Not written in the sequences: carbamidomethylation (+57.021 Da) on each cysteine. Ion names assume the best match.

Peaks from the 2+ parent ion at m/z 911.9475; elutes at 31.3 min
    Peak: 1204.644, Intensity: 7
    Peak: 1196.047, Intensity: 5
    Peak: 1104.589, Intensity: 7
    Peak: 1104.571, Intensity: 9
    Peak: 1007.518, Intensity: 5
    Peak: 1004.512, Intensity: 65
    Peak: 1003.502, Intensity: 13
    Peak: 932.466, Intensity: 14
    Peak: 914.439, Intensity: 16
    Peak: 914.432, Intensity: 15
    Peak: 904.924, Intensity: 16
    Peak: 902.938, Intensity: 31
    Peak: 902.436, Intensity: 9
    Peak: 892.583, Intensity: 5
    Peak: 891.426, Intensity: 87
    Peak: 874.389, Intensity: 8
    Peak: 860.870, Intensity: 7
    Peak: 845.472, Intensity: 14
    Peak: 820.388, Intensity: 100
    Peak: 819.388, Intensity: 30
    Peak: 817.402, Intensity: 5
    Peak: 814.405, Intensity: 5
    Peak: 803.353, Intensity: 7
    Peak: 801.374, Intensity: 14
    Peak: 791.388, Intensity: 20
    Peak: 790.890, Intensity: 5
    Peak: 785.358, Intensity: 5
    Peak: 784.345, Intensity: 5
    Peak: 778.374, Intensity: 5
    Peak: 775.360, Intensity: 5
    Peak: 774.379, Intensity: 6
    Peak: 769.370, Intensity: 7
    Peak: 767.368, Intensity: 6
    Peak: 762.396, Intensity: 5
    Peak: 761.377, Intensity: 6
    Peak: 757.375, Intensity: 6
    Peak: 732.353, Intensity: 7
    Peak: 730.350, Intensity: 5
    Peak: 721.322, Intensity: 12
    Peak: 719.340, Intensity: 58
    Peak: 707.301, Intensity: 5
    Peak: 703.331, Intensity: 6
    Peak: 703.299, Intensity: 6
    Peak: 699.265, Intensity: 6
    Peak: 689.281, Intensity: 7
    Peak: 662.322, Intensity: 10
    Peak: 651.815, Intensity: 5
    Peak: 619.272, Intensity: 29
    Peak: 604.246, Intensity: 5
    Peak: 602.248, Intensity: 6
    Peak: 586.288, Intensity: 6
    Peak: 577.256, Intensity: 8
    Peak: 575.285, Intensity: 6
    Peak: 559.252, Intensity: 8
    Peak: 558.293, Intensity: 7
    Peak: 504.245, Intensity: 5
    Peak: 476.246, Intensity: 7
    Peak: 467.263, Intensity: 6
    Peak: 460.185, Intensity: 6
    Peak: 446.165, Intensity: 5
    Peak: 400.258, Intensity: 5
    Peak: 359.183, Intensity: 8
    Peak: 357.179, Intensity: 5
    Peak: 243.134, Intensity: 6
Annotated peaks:
575.285 → y5
662.322 → y6 +S
719.340 → y7 +G
820.388 → y8 +T
891.426 → y9 +A
1004.512 → y10 +I
1204.644 → y12 +TV
790.890 → y15++ +NFD
243.134 → b2 +LE
357.179 → b3 +N
504.245 → b4 +F
619.272 → b5 +D
819.388 → b7 +TV
932.466 → b8 +I
1003.502 → b9 +A
1104.571 → b10 +T
803.353 → y8-NH3
874.389 → y9-NH3
651.815 → y13-NH3++
602.248 → b5-NH3
703.299 → b6-NH3
801.374 → b7-H2O
902.938 → precursor-H2O++
Potential peptides: {"LENFDTVIATGSNNTAR": "almost certain"}
Formula: C76H123N23O29
Theoretical neutral mass: 1821.8857 Da
Error: -2.9 ppm
Explained intensity: 63%
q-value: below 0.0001
Precursor neutral mass: 1821.880 Da
Stretches of unproven order: L1-E2, T6-V7, N13-R17

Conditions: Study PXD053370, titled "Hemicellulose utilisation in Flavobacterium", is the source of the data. Sample organism: Flavobacterium sp. F52. Whole-cell proteomics of Flavobacterium strains grown on xyloglucan versus glucose as sole carbon source to identify the machinery for xyloglucan utilisation. Triplicate cultures were compared by label-free quantification, revealing an induced polysaccharide utilisation locus (XyGUL). Sample conditions: material: whole cells; medium: minimal A medium with glucose. Protease: trypsin. Data acquired on Orbitrap Fusion.